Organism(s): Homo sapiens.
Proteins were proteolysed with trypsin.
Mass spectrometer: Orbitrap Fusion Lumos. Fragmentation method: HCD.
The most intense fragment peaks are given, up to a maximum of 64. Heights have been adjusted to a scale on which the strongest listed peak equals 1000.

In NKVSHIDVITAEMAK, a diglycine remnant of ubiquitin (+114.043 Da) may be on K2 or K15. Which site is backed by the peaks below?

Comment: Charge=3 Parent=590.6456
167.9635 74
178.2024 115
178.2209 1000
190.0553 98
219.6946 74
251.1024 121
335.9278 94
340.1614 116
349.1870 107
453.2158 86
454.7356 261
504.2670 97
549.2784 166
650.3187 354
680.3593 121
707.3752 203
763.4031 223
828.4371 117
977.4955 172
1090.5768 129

What is seen for b7^2+ at 454.7356, y6 at 650.3187 and y7 at 763.4031 fits K2 and does not fit K15. K2 carries the modification: NK[GG]VSHIDVITAEMAK.

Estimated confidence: 99%
Assigned peaks: y3 at 349.19; y5 at 549.28; y6 at 650.32; y7 at 763.40; y9 at 977.50; y10 at 1090.58; y13^2+ at 707.38; y14^2+ at 828.44; b5 at 680.36; b7^2+ at 454.74; b8^2+ at 504.27; b2-NH3 at 340.16